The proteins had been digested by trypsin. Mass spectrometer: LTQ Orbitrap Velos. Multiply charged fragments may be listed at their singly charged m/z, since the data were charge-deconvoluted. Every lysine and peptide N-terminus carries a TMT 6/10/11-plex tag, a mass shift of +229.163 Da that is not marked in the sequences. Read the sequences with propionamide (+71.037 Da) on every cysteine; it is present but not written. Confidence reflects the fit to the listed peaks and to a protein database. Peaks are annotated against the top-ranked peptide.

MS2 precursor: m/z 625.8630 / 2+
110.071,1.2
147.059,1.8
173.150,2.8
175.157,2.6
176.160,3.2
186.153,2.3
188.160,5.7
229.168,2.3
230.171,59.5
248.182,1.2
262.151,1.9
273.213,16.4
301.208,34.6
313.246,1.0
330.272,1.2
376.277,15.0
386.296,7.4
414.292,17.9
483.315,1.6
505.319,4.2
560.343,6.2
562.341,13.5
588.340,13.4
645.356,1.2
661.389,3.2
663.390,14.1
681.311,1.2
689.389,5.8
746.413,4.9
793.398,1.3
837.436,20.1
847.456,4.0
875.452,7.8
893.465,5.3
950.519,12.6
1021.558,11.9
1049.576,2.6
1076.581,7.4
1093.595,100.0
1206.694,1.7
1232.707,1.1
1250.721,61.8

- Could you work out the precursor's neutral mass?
  By the relation M = (m/z − 1.00728) × 2, M is 1249.711 Da.

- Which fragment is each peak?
  - 230.171: tag ion
- 273.213: a1+
- 301.208: b1+
- 376.277: y1+
- 386.296: a2+
- 414.292: b2+
- 505.319: y2+
- 560.343: a3+
- 562.341: y3+
- 588.340: b3+
- 661.389: a4+
- 663.390: y4+
- 689.389: b4+
- 746.413: b5+
- 837.436: y5+
- 847.456: a6+
- 875.452: b6+
- 950.519: y6+
- 1250.721: parent+

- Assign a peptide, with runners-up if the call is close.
  1. ALCTGEK (confidence 0.99)

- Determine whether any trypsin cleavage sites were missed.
  No, none.

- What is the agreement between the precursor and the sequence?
  Error in ppm: +0.7 (calculated m/z 625.8626).